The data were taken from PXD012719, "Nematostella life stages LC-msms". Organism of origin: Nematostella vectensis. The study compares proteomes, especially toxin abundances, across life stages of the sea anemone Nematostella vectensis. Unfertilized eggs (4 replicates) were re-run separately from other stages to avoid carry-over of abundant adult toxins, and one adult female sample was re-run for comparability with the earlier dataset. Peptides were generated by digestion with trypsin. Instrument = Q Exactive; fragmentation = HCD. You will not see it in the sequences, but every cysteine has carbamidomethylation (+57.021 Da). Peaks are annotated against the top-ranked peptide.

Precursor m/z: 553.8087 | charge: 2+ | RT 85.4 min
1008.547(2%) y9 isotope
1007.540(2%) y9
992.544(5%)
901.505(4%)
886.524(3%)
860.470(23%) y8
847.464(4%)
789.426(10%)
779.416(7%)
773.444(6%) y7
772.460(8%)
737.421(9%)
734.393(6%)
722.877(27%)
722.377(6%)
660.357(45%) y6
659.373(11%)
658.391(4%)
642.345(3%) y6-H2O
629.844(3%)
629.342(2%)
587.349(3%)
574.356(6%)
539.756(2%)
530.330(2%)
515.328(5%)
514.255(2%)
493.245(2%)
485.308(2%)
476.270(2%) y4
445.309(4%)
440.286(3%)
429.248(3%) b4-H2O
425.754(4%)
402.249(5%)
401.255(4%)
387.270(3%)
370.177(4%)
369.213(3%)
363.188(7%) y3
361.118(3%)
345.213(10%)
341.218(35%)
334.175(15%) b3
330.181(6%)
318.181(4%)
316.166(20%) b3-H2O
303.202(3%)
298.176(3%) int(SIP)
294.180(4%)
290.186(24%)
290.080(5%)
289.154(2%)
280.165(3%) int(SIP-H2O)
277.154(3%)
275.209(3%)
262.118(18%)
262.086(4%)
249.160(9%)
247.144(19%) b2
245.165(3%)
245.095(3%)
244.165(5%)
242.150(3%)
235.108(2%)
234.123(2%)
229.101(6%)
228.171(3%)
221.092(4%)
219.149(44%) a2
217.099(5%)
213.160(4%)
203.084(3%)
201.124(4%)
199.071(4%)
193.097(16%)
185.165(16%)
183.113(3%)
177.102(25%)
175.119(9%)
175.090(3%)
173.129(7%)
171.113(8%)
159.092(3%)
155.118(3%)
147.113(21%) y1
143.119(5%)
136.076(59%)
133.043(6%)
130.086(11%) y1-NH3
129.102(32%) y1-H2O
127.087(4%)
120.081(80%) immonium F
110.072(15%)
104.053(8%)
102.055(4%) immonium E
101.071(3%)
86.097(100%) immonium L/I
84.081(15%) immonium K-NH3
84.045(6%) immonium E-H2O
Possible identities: {"VFSIPSISEK": 0.99}
Modifications: none | Elemental formula: C51H83N11O16 | Calculated mass: 1105.6019 Da | Intensity explained: 46% | Taxon: Nematostella vectensis | Neutral mass: 1105.603 Da | Residues whose order the peaks leave open: P5-S6, S8-E9